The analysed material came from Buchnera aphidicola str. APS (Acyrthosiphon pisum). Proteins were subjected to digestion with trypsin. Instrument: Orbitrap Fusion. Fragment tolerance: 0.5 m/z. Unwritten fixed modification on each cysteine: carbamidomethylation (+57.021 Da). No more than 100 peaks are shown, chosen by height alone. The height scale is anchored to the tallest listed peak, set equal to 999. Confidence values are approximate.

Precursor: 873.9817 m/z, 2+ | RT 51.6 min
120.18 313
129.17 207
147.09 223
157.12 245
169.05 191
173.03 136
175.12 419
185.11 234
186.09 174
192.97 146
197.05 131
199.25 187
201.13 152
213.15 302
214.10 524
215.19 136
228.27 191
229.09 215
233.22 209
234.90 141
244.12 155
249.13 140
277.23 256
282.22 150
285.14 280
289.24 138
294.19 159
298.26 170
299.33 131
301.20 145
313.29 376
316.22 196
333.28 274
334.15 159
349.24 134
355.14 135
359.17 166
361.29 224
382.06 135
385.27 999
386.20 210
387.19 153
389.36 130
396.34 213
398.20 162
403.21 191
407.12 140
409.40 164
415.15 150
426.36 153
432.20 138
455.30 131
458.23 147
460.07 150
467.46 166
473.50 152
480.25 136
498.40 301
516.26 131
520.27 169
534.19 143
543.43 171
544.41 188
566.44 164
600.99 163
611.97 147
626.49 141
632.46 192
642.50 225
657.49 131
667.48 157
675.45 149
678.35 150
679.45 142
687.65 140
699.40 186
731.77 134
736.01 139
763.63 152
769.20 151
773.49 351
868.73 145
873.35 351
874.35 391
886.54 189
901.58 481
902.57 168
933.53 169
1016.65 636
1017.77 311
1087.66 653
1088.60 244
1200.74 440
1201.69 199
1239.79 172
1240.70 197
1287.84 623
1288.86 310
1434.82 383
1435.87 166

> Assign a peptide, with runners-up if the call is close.
GGVVFSLADQFQIPIR (0.99)

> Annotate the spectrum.
175.12 y1 | 385.27 y3 | 498.40 y4 | 626.49 y5 | 773.49 y6 | 901.58 y7 | 1016.65 y8 | 1087.66 y9 | 544.41 y9^2+ | 1200.74 y10 | 600.99 y10^2+ | 1287.84 y11 | 1434.82 y12 | 214.10 b3 | 313.29 b4 | 157.12 y1-H2O | 642.50 b7-H2O | 632.46 a7 | 120.18 immonium F | 386.20 y3 iso1 | 902.57 y7 iso1 | 1017.77 y8 iso1 | 1088.60 y9 iso1 | 1201.69 y10 iso1 | 1288.86 y11 iso1 | 1435.87 y12 iso1

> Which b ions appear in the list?
b3 and b4.

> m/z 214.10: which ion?
The signal at m/z 214.10 corresponds to b3, namely the first 3 residues (GGV), charge 1+.